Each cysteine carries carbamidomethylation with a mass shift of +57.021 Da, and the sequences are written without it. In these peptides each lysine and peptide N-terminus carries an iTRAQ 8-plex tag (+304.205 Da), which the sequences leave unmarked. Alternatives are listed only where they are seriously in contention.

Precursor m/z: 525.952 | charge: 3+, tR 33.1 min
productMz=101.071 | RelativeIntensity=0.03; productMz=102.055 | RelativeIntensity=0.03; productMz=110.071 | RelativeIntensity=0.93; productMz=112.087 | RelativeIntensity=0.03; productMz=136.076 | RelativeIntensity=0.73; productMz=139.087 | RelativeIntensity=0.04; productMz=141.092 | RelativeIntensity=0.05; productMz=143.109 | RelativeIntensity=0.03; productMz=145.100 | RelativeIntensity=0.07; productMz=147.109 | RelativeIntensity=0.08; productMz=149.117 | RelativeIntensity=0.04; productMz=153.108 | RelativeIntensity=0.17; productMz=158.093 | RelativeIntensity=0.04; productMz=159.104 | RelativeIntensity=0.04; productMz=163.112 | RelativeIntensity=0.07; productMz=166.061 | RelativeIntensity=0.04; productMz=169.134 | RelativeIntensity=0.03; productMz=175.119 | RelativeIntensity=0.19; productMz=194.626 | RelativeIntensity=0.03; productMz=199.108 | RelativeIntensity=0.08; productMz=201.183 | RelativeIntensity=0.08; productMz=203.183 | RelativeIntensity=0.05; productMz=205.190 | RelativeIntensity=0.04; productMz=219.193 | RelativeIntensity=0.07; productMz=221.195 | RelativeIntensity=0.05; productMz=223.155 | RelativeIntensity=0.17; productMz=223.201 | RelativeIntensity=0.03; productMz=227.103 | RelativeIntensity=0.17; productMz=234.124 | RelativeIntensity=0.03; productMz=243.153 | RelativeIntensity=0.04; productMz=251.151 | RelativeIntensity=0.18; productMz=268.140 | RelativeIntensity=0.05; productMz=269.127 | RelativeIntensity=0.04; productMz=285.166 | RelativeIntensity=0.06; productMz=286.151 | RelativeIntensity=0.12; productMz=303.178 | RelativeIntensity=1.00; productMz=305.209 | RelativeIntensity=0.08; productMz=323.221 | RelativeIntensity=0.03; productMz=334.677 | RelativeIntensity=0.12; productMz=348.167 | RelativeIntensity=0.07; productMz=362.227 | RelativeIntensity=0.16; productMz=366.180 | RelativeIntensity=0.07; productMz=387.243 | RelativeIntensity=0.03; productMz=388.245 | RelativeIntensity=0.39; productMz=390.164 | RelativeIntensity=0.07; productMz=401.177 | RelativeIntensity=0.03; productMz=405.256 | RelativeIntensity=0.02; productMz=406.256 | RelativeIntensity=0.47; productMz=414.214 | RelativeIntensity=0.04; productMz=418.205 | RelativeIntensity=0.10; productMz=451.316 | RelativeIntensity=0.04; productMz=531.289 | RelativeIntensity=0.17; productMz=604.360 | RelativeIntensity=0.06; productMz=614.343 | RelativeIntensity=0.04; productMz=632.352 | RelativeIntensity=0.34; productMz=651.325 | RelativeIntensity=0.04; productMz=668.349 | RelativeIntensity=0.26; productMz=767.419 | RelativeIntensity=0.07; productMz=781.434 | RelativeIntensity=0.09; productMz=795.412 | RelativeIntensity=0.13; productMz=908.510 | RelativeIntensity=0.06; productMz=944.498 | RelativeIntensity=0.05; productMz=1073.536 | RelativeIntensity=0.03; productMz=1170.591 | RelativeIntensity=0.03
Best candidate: TPEYLHIDQR, near certain, 99%
PTMs: only the fixed ones
Calculated monoisotopic mass: 1574.8360 Da
Explained intensity: 74%
Backbone bonds with an ion: 9 of 9
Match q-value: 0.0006
Protein match: GTP-binding protein 1 (GTPBP1, A0A452EQP5)
Measured neutral mass: 1574.834 Da
Marked peaks:
175.12	y1 +R
303.18	y2 +Q
418.21	y3 +D
531.29	y4 +I
668.35	y5 +H
334.68	y5^2
781.43	y6 +L
944.50	y7 +Y
1073.54	y8 +E
1170.59	y9 +P
406.26	b1 +T
632.35	b3 +PE
795.41	b4 +Y
908.51	b5 +L
158.09	y1-NH3
285.17	y2-H2O
286.15	y2-NH3
401.18	y3-NH3
651.33	y5-NH3
614.34	b3-H2O
604.36	a3
199.11	internal PE-CO
223.16	internal LH-CO
227.10	internal PE
251.15	internal LH
366.18	internal HID
390.16	internal PEY
414.21	internal YLH
101.07	imm Q
102.06	imm E
110.07	imm H
112.09	imm R-NH3
136.08	imm Y

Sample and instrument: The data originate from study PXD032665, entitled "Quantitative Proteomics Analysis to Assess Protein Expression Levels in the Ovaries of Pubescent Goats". Species of origin: Capra hircus. The sample: strain: Anhui white goat; material: ovary; itraq mix: prepubertal and pubertal ovaries. Proteins were proteolysed with trypsin. Which instrument? Q Exactive HF.